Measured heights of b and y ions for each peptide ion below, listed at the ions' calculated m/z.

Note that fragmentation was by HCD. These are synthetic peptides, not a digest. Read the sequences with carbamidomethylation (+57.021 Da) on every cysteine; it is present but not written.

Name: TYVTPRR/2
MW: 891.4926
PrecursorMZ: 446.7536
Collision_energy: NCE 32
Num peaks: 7
175.12 100 y1
265.12 89 b2
314.70 32 y5²⁺
396.23 89 y6²⁺
428.27 55 y3
529.32 47 y4
628.39 66 y5

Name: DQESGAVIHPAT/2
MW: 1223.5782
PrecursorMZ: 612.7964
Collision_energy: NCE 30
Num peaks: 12
244.09 100 b2
288.16 28 y3
373.14 24 b3
425.21 29 y4
460.17 14 b4
538.30 16 y5
553.27 20 b11²⁺
637.37 23 y6
708.40 8 y7
765.43 54 y8
852.46 67 y9
981.50 59 y10

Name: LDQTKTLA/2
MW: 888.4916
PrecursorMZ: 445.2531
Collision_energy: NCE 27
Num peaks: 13
203.14 16 y2
229.12 87 b2
331.20 25 y6²⁺
357.18 15 b3
400.73 20 b7²⁺
432.28 24 y4
458.22 11 b4
533.33 50 y5
586.32 14 b5
661.39 70 y6
687.37 60 b6
776.41 100 y7
800.45 20 b7

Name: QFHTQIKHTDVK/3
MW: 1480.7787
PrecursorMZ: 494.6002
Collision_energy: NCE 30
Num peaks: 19
147.11 36 y1
246.18 100 y2
300.16 8 y5²⁺
361.21 3 y3
364.21 3 y6²⁺
413.19 4 b3
462.26 8 y4
514.24 2 b4
535.30 12 y9²⁺
599.31 20 y5
603.83 17 y10²⁺
618.81 9 b10²⁺
642.30 2 b5
668.34 3 b11²⁺
677.37 4 y11²⁺
727.41 8 y6
755.38 3 b6
840.49 3 y7
1069.60 2 y9

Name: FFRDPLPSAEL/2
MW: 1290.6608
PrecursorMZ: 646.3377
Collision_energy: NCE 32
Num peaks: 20
132.10 8 y1
261.14 4 y2
332.18 3 y3
388.71 2 b6²⁺
419.21 2 y4
437.23 4 b7²⁺
451.25 6 b3
480.75 5 b8²⁺
516.27 30 y5
566.27 15 b4
580.79 1 b10²⁺
629.35 2 y6
663.32 6 b5
776.41 100 b6
873.46 1 b7
960.49 15 b8
997.53 5 y9
1031.53 25 b9
1144.60 2 y10
1160.57 12 b10

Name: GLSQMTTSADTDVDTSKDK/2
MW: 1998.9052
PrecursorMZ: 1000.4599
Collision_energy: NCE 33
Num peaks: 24
147.11 6 y1
171.11 45 b2
258.14 19 b3
262.14 26 y2
386.20 28 b4
390.23 17 y3
477.27 36 y4
517.24 23 b5
578.31 71 y5
618.29 13 b6
693.34 58 y6
742.34 5 y14²⁺
792.41 52 y7
807.86 17 y15²⁺
907.44 26 y8
915.41 25 y17²⁺
992.44 6 b10
1008.48 66 y9
1123.51 63 y10
1194.55 59 y11
1281.58 100 y12
1382.63 84 y13
1483.68 96 y14
1614.72 27 y15

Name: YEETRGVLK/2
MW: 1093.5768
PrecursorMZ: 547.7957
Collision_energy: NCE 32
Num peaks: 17
147.11 60 y1
260.20 32 y2
293.11 47 b2
337.22 5 y6²⁺
401.74 19 y7²⁺
416.29 6 y4
418.20 7 b7²⁺
422.16 4 b3
466.26 27 y8²⁺
572.39 5 y5
673.44 29 y6
679.30 6 b5
736.33 13 b6
802.48 100 y7
835.39 79 b7
931.52 55 y8
948.48 92 b8

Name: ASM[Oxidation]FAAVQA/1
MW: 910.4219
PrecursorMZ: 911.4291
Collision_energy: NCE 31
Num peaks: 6
218.11 25 y2
306.11 70 b3
453.18 66 b4
524.22 89 b5
595.25 100 b6
694.32 30 b7

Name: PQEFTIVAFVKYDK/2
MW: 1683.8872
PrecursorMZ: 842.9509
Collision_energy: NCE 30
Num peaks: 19
147.11 15 y1
226.12 100 b2
262.14 15 y2
355.16 73 b3
425.20 23 y3
502.23 26 b4
553.30 32 y4
603.28 15 b5
652.37 17 y5
716.36 8 b6
769.90 5 b13²⁺
799.43 22 y6
815.43 11 b7
870.47 31 y7
969.54 36 y8
1082.62 17 y9
1183.67 24 y10
1330.74 22 y11
1459.78 29 y12